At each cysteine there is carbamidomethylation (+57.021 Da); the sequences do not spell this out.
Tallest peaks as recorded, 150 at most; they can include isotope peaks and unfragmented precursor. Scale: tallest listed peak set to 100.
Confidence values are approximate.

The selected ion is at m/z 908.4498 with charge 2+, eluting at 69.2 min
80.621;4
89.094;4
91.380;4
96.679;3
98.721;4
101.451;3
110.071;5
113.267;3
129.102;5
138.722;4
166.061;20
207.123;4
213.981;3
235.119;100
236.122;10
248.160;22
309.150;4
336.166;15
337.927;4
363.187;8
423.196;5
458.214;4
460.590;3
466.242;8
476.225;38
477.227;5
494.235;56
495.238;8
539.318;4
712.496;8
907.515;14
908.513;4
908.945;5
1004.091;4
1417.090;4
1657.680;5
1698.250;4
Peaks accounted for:
248.160	y2 +TK
363.187	y3 +D
235.119	b2 +PH
336.166	b3 +T
423.196	b4 +S
494.235	b5 +A
129.102	y1-H2O
476.225	b5-H2O
207.123	a2
466.242	a5
110.071	immonium H
236.122	b2 iso1
477.227	b5-H2O iso1
495.238	b5 iso1
First choice: PHTSAPPVLYQFDDTK
Match confidence: very likely
Modified residues: none | Formula: C83H122N20O26 | Calculated mass: 1814.8839 Da | Error: +0.6 ppm | Bond coverage: 6 of 15 | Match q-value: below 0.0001 | Protein's organism: Cryptococcus neoformans | Neutral mass: 1814.885 Da

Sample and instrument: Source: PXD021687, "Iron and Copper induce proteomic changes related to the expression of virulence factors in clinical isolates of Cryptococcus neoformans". The sample was prepared from Cryptococcus neoformans VNI. Enzyme: trypsin. Recorded on Q Exactive HF.